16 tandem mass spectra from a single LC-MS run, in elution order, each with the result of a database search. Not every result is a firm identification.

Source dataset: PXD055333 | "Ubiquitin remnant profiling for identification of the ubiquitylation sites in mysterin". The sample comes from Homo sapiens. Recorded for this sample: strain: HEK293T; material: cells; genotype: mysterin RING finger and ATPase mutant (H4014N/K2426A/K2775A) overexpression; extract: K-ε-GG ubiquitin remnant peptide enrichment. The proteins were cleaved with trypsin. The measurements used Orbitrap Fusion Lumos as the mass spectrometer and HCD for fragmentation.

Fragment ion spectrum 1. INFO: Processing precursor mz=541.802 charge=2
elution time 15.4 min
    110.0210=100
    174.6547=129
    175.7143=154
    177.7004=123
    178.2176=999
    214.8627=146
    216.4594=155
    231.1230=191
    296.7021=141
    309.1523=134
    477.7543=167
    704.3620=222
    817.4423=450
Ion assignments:
mz,ion
704.3620,y(6)+
817.4423,y(7)+
477.7543,y(8)++
Best match: KHLHTHGPR
Assignment confidence: high
Matched intensity: 27%
Backbone bonds with an ion: 3 of 8
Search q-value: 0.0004
Order not fixed by the main ion series: H4-R9

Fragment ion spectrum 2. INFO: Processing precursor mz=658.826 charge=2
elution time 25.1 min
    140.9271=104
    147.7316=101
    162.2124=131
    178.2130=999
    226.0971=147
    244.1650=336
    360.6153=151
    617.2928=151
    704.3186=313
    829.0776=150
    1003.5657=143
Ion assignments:
mz,ion
244.1650,y(2)+
617.2928,y(6)+
704.3186,y(7)+
Best match: EQIK[GG]SSGNDPK
Assignment confidence: high
Matched intensity: 29%
Backbone bonds with an ion: 3 of 10
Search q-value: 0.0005
Order not fixed by the main ion series: E1-K4, S6-D9, P10-K11

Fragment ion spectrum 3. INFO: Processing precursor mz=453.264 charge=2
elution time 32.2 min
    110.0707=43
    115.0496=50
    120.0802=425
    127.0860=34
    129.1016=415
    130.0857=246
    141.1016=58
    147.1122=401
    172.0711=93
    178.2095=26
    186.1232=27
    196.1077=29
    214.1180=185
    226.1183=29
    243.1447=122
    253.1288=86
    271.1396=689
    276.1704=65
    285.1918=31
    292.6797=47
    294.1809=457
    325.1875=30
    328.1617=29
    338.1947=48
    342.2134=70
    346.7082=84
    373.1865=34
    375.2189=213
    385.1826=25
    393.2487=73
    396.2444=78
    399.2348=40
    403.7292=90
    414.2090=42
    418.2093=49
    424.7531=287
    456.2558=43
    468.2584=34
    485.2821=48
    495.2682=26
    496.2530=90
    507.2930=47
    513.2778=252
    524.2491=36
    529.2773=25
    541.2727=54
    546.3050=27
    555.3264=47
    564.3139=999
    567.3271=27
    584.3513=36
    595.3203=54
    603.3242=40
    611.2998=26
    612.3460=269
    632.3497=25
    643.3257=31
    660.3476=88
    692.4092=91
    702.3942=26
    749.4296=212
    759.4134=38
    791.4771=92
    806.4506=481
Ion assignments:
mz,ion
147.1122,y(1)+
294.1809,y(2)+
393.2487,y(3)+
507.2930,y(4)+
564.3139,y(5)+
806.4506,y(6)+
403.7292,y(6)++
342.2134,b(2)+
399.2348,b(3)+
513.2778,b(4)+
612.3460,b(5)+
759.4134,b(6)+
129.1016,y(1)-H2O+
130.0857,y(1)-NH3+
276.1704,y(2)-H2O+
325.1875,b(2)-NH3+
495.2682,b(4)-H2O+
496.2530,b(4)-NH3+
595.3203,b(5)-NH3+
485.2821,a(4)+
584.3513,a(5)+
172.0711,GN internal
186.1232,NV-CO internal
214.1180,NV internal
271.1396,GNV internal
414.2090,K[GG]GN internal
418.2093,GNVF internal
120.0802,Imm-F
Best match: VK[GG]GNVFK
Assignment confidence: very high
Matched intensity: 72%
Backbone bonds with an ion: 6 of 6
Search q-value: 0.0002
Order not fixed by the main ion series: none

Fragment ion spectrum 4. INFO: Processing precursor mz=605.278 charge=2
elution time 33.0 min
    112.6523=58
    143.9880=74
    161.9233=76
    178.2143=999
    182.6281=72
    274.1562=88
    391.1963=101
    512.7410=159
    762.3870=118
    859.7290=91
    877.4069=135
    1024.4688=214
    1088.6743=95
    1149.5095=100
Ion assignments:
mz,ion
391.1963,y(3)+
762.3870,y(5)+
877.4069,y(6)+
1024.4688,y(7)+
512.7410,y(7)++
Best match: ANFDK[GG]ESER
Assignment confidence: very high
Matched intensity: 31%
Backbone bonds with an ion: 4 of 8
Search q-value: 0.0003
Order not fixed by the main ion series: A1-N2, K5-E6, S7-R9

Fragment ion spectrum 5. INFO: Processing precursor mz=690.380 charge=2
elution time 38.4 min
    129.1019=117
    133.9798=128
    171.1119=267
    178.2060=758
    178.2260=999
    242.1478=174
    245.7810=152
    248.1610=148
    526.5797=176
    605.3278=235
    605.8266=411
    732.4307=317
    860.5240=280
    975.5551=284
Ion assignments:
mz,ion
248.1610,y(2)+
732.4307,y(5)+
860.5240,y(6)+
975.5551,y(7)+
605.3278,y(9)++
171.1119,b(2)+
242.1478,b(3)+
129.1019,y(1)-H2O+
Best match: VAAYDKLEK[GG]TK
Assignment confidence: moderate
Close rivals: VAAYDK[GG]LEKTK - very low
The fragments leave the site open.

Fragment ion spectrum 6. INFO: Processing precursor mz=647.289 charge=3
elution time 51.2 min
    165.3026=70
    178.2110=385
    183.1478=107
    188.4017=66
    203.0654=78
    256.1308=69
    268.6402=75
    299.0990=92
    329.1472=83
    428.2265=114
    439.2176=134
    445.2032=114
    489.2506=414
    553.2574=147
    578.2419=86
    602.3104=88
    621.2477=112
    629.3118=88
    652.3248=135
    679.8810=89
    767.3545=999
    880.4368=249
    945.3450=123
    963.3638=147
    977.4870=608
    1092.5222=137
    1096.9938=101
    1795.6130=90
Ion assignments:
mz,ion
439.2176,y(3)+
553.2574,y(4)+
652.3248,y(5)+
767.3545,y(6)+
880.4368,y(7)+
977.4870,y(8)+
489.2506,y(8)++
1092.5222,y(9)+
963.3638,b(9)+
299.0990,b(4)-H2O+
945.3450,b(9)-H2O+
578.2419,b(11)-H2O++
203.0654,SD internal
329.1472,DVN internal
445.2032,SK[GG]D internal
Best match: GGSDDSSK[GG]DPIDVNYEK
Assignment confidence: high
Matched intensity: 71%
Backbone bonds with an ion: 7 of 16
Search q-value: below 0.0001
Order not fixed by the main ion series: G1-K8, Y15-K17

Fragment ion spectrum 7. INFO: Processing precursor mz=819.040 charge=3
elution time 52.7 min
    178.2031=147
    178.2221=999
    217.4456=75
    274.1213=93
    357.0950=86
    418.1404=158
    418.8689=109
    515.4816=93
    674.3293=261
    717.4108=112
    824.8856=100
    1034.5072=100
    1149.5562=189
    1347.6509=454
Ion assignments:
mz,ion
717.4108,y(5)+
1034.5072,y(8)+
1149.5562,y(9)+
1347.6509,y(11)+
674.3293,y(11)++
824.8856,y(14)++
274.1213,b(2)+
418.1404,C[Carbamidomethyl]EQ internal
Best match: IC[Carbamidomethyl]EQFEAETPTDSETTQK[GG]AR
Assignment confidence: high
Matched intensity: 49%
Backbone bonds with an ion: 6 of 19
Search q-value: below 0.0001
Order not fixed by the main ion series: I1-C2, E3-E6, A7-T9, P10-T11, S13-T15, T16-R20

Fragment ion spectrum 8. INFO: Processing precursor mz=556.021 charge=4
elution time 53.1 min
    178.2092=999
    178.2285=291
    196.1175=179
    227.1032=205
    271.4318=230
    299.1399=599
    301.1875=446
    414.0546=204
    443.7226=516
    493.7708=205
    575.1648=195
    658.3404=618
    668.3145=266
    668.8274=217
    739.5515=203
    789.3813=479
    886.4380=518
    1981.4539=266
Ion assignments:
mz,ion
301.1875,y(3)+
658.3404,y(6)+
789.3813,y(7)+
886.4380,y(8)+
443.7226,y(8)++
668.3145,b(10)++
299.1399,a(2)+
227.1032,PE internal
Best match: YYSRPK[GG]EAPEPMELDGPK
Assignment confidence: low

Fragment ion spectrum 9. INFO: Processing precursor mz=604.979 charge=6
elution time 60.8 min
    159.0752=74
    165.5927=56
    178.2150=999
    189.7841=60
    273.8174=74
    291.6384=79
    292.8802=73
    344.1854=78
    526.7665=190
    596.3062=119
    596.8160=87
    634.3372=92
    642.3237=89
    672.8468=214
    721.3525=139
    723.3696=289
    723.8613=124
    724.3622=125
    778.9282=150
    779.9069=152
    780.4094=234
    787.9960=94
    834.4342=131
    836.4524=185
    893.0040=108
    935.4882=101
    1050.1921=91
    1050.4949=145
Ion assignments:
mz,ion
634.3372,y(5)+
672.8468,y(11)++
723.3696,y(12)++
779.9069,y(13)++
836.4524,y(14)++
893.0040,y(15)++
344.1854,TEI internal
780.4094,y(13)++ isotope
Best match: GDK[GG]ADKASASAPAPASATEILLTPAREEQPPQHR
Assignment confidence: very low
Close rivals: GDKADK[GG]ASASAPAPASATEILLTPAREEQPPQHR - very low
The fragments leave the site open.

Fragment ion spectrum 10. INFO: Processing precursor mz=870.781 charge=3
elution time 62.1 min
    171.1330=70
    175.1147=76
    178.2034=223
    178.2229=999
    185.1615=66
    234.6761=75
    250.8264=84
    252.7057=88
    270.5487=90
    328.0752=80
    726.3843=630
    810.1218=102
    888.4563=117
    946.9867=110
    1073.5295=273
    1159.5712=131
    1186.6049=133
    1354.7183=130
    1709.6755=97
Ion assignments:
mz,ion
888.4563,y(7)+
1073.5295,y(9)+
1186.6049,y(10)+
1354.7183,y(12)+
726.3843,y(13)++
946.9867,y(17)++
1159.5712,b(9)+
Best match: FLQK[GG]SPEQSPPAINANTLQQER
Assignment confidence: high
Matched intensity: 43%
Backbone bonds with an ion: 6 of 21
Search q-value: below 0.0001
Order not fixed by the main ion series: F1-S5, P6-S9, P11-A12, N14-A15, N16-R22

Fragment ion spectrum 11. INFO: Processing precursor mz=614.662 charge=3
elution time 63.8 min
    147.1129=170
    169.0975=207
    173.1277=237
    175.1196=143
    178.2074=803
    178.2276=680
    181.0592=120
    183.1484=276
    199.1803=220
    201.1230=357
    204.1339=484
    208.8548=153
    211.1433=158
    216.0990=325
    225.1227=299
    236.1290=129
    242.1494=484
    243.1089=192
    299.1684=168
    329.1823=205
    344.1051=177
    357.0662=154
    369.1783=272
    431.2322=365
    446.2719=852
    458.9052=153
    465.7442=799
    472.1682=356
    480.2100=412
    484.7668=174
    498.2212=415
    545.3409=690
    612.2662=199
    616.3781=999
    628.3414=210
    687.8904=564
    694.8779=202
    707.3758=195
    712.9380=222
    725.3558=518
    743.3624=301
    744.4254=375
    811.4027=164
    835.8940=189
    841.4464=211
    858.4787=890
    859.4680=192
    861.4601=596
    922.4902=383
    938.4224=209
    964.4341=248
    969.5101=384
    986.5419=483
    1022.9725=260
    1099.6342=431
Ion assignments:
mz,ion
147.1129,y(1)+
204.1339,y(2)+
446.2719,y(3)+
545.3409,y(4)+
616.3781,y(5)+
858.4787,y(7)+
986.5419,y(8)+
1099.6342,y(9)+
743.3624,b(7)+
841.4464,y(7)-NH3+
969.5101,y(8)-NH3+
498.2212,b(5)-H2O+
612.2662,b(6)-H2O+
725.3558,b(7)-H2O+
329.1823,LTN internal
Best match: EGDLTNLLQNQAVK[GG]GK
Assignment confidence: very high
Matched intensity: 38%
Backbone bonds with an ion: 8 of 15
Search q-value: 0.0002
Order not fixed by the main ion series: E1-L7, N10-Q11

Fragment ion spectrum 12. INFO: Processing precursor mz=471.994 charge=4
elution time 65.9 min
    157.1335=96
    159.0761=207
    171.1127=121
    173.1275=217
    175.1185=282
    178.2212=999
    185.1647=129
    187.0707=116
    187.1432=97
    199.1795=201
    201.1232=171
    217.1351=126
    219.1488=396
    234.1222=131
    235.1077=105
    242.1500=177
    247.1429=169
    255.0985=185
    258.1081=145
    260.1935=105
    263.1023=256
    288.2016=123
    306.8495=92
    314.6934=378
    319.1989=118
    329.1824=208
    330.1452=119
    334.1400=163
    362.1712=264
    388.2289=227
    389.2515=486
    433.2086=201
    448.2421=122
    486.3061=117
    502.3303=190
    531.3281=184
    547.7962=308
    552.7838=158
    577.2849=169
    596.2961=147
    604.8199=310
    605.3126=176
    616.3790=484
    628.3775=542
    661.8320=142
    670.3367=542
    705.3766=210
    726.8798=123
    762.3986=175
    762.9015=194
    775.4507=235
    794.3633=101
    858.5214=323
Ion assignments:
mz,ion
319.1989,y(3)+
448.2421,y(4)+
577.2849,y(5)+
705.3766,y(6)+
547.7962,y(8)++
604.8199,y(9)++
670.3367,y(10)++
726.8798,y(11)++
762.3986,y(12)++
247.1429,b(2)+
362.1712,b(3)+
433.2086,b(4)+
201.1232,y(2)-NH3+
596.2961,y(9)-NH3++
661.8320,y(10)-NH3++
219.1488,a(2)+
334.1400,FDA internal
762.9015,y(12)++ isotope
Best match: VFDAIMNFK[GG]KEETAK
Assignment confidence: high
Matched intensity: 33%
Backbone bonds with an ion: 10 of 14
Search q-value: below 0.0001
Order not fixed by the main ion series: V1-F2, F8-K9, T13-K15

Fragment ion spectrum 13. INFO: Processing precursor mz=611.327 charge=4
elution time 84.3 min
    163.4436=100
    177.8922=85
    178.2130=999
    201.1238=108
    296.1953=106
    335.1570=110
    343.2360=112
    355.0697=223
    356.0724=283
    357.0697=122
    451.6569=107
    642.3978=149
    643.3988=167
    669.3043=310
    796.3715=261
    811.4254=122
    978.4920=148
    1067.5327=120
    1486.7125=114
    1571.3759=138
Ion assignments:
mz,ion
669.3043,y(5)+
335.1570,y(5)++
1067.5327,y(9)+
343.2360,b(3)+
642.3978,b(5)+
Best match: KLTWLYQLSK[GG]GELVTNC[Carbamidomethyl]FK
Assignment confidence: low

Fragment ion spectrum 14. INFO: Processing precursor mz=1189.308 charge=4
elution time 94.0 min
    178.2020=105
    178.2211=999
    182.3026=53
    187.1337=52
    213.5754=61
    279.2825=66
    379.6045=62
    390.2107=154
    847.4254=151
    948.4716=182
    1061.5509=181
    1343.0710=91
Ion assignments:
mz,ion
390.2107,y(3)+
847.4254,y(7)+
948.4716,y(8)+
1061.5509,y(9)+
Best match: TDGK[GG]IVQYEC[Carbamidomethyl]EGDTC[Carbamidomethyl]QEEKIDALQLEYSYLLTSQLESQR
Assignment confidence: very low
Close rivals: TDGKIVQYEC[Carbamidomethyl]EGDTC[Carbamidomethyl]QEEK[GG]IDALQLEYSYLLTSQLESQR - very low
The fragments leave the site open.

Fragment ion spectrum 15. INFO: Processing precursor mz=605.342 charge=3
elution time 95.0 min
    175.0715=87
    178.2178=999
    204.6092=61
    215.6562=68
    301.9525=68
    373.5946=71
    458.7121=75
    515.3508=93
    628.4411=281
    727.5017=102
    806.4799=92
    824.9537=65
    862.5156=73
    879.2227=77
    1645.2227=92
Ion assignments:
mz,ion
515.3508,y(5)+
628.4411,y(6)+
727.5017,y(7)+
806.4799,y(14)++
175.0715,a(2)+
Best match: DSPLETK[GG]MAVLALLAK
Assignment confidence: high
Matched intensity: 28%
Backbone bonds with an ion: 4 of 15
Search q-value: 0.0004
Order not fixed by the main ion series: D1-S2, P3-A9, A12-K16

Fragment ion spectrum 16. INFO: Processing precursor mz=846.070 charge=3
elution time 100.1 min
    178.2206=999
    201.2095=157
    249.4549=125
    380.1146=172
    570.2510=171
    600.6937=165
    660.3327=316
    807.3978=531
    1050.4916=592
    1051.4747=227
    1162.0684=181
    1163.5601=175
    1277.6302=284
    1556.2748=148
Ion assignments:
mz,ion
660.3327,y(6)+
807.3978,y(7)+
1050.4916,y(9)+
1163.5601,y(10)+
1277.6302,y(11)+
Best match: DPTQDAEFLK[GG]NLNEFLDAEGR
Assignment confidence: high
Matched intensity: 45%
Backbone bonds with an ion: 5 of 20
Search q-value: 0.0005
Order not fixed by the main ion series: D1-K10, N13-E14, L16-R21